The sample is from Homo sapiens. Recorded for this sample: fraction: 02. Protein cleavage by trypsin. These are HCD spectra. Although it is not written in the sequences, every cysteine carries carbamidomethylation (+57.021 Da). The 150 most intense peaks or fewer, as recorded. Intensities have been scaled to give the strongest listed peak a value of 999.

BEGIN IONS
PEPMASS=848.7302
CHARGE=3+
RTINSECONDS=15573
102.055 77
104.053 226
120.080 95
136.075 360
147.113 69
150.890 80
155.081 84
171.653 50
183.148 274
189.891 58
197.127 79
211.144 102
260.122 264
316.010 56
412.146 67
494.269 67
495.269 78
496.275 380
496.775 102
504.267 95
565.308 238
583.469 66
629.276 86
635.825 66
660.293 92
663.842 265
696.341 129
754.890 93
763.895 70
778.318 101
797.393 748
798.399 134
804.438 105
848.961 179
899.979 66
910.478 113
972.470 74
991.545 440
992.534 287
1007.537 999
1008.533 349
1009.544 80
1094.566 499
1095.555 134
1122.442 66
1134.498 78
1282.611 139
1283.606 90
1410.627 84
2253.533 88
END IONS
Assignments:
y(4)+ 494.27
y(5)+ +A 565.31
y(6)+ +M 696.34
y(7)+ +T 797.39
y(8)+ +I 910.48
y(9)+ +P 1007.54
y(9)++ 504.27
y(10)+ +S 1094.57
y(12)+ +GM 1282.61
b(7)+ 778.32
b(10)+ +NLE 1134.50
y(9)-H2O++ 495.27
b(6)-H2O+ 629.28
PI-CO internal 183.15
PI internal 211.14
imm E 102.06
imm M 104.05
imm F 120.08
y(7)+ M+1 798.40
y(9)+ M+1 1008.53
y(9)+ M+2 1009.54
y(12)+ M+1 1283.61
Top hit: TSTEDLMNLEQGMSPITMATFAR [probable]
Modified residues: none | Molecular formula: C106H174N28O38S3 | Backbone bonds with an ion: 10 of 22 | Precursor neutral mass: 2543.169 Da | Stretches of unproven order: T1-M7, N8-E10, G12-M13, T20-R23